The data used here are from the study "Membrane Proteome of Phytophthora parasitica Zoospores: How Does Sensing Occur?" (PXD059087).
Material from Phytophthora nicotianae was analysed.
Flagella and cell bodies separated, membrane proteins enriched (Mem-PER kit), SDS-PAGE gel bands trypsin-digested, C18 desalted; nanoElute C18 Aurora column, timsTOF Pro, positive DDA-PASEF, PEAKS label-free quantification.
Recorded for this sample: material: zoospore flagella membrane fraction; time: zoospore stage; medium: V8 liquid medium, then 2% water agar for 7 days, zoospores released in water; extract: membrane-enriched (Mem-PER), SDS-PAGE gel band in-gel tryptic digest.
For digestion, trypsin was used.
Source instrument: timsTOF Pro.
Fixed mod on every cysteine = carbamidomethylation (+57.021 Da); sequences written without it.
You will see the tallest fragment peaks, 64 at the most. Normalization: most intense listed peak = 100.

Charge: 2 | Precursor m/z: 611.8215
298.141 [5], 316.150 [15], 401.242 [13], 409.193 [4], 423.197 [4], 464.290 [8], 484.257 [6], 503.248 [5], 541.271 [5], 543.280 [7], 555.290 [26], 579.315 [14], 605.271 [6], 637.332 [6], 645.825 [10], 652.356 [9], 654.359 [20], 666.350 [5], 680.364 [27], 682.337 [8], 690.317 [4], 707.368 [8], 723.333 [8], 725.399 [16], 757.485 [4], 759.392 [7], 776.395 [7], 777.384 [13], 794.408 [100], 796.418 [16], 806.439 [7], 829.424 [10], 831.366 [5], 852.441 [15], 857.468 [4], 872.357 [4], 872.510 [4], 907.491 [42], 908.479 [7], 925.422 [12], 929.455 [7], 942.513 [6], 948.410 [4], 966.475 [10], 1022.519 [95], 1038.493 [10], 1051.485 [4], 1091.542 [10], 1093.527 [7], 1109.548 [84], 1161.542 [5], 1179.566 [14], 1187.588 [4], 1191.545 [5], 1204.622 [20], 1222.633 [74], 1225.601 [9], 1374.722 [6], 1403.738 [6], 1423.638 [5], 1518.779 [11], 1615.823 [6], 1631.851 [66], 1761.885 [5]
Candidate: LSDINTDGLFK, probability 0.99
Modifications: none | Molecular formula: C54H87N13O19 | Precursor mass error: +3.5 ppm | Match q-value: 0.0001 | Order not fixed by the main ion series: G8-L9, F10-K11
Interpreted peaks:
298.141: b3-H2O
316.150: b3
464.290: y4
503.248: y9-NH3++
543.280: b5
579.315: y5
680.364: y6
776.395: y7-H2O
777.384: y7-NH3
794.408: y7
907.491: y8
929.455: b9
1022.519: y9
1091.542: y10-H2O
1109.548: y10
1222.633: prec